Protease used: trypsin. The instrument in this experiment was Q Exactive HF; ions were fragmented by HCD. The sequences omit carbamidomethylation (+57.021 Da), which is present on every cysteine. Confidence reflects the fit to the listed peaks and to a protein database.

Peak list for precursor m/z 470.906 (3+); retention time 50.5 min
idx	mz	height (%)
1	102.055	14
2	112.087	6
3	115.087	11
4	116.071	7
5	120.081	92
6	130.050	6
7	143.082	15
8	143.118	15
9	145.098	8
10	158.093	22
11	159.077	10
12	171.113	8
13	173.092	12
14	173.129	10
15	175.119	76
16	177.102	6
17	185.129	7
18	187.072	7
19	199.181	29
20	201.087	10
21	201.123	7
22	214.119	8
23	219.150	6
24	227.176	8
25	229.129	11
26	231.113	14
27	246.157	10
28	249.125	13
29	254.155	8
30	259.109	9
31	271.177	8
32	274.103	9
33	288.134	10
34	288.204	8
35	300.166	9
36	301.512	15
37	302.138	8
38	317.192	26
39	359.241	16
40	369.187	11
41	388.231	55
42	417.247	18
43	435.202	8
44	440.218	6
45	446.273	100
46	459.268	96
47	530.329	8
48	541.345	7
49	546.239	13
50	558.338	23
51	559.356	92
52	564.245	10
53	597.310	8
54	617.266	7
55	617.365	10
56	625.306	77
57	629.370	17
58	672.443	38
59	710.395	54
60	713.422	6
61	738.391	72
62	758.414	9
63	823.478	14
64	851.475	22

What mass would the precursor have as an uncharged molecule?
That works out to 1409.696 Da: (m/z − 1.00728) × 3.

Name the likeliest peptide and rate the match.
1. EFGFTAEAVAAAAR (99%)

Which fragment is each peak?
102.055 (a1), 112.087 (immonium R-NH3), 120.081 (immonium F), 158.093 (y1-NH3), 175.119 (y1), 214.119 (int. AAA), 229.129 (y2-NH3), 246.157 (y2), 249.125 (a2), 259.109 (b2-H2O), 300.166 (y3-NH3), 302.138 (int. TAE), 317.192 (y3), 388.231 (y4), 459.268 (y5), 558.338 (y6), 564.245 (b5-H2O), 629.370 (y7), 758.414 (y8)
Likely co-fragmented peptide: RPDAAGGILLSALR, charge 3, m/z 470.61; its peaks: 288.204 (y2), 359.241 (y3), 369.187 (b3), 446.273 (y4), 559.356 (y5), 625.306 (b7), 672.443 (y6), 738.391 (b8), 851.475 (b9)